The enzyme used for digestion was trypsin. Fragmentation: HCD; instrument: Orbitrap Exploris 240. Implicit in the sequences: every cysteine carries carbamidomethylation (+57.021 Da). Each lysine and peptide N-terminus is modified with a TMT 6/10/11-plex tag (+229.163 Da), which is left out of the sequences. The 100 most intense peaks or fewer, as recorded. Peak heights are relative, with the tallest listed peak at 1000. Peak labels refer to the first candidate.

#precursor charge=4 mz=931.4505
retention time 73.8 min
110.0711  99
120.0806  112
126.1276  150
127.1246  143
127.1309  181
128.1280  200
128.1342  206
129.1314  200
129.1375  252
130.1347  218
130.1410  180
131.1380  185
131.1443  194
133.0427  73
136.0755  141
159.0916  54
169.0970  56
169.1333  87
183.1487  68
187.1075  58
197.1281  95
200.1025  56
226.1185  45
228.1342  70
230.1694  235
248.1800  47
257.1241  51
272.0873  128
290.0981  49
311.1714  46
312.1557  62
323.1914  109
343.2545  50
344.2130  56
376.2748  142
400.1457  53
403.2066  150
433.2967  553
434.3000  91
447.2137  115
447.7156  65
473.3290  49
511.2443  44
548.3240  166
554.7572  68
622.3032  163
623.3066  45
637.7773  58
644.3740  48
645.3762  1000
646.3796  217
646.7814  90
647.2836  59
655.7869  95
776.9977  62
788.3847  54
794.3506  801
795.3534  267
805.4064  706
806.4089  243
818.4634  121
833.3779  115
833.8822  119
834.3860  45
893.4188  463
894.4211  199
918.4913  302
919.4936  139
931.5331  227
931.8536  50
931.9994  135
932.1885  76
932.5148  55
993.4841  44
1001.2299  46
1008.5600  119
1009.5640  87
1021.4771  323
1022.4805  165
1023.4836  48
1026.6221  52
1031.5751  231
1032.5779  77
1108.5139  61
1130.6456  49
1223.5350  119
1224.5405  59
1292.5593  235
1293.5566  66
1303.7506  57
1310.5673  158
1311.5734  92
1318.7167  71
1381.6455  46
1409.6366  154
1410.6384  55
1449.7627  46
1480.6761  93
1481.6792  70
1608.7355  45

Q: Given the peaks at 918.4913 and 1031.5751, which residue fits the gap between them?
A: They sit 113.0838 apart, and that matches leucine or isoleucine (L/I) (residue mass 113.0841).

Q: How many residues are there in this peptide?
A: Peptide length = 31 residues.

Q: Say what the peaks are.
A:
126.13: tag reporter
127.12: tag reporter
127.13: tag reporter
128.13: tag reporter
128.13: tag reporter
129.13: tag reporter
129.14: tag reporter
130.13: tag reporter
130.14: tag reporter
131.14: tag reporter
131.14: tag reporter
133.04: imm C(cam)
136.08: imm Y
169.10: int. SV-H2O
187.11: int. SV
200.10: int. AQ
228.13: int. VQ
230.17: whole tag
257.12: int. AQG
272.09: int. SDS-H2O
290.10: int. SDS
323.19: y4(2+)
344.21: b1
376.27: y1
403.21: y5(2+)
433.30: y2
434.30: y2 13C
548.32: y3
622.30: b3
623.31: b3 13C
645.38: y4
646.38: y4 13C
788.38: y5-NH3
794.35: b5
795.35: b5 13C
805.41: y5
806.41: y5 13C
893.42: b6
894.42: b6 13C
918.49: y6
919.49: y6 13C
993.48: a7
1021.48: b7
1022.48: b7 13C
1023.48: b7 13C2
1031.58: y7
1032.58: y7 13C
1108.51: b8
1130.65: y8
1223.54: b9
1224.54: b9 13C
1292.56: b10-H2O
1293.56: b10-H2O 13C
1310.57: b10
1311.57: b10 13C
1318.72: y10
1381.65: a11
1409.64: b11
1410.64: b11 13C
1449.76: y11
1480.68: b12
1481.68: b12 13C
1608.74: b13

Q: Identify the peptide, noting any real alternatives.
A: NYDGDVQSDSVAQGYGSLGMMTSVLICPDGK
Posterior probability: 99%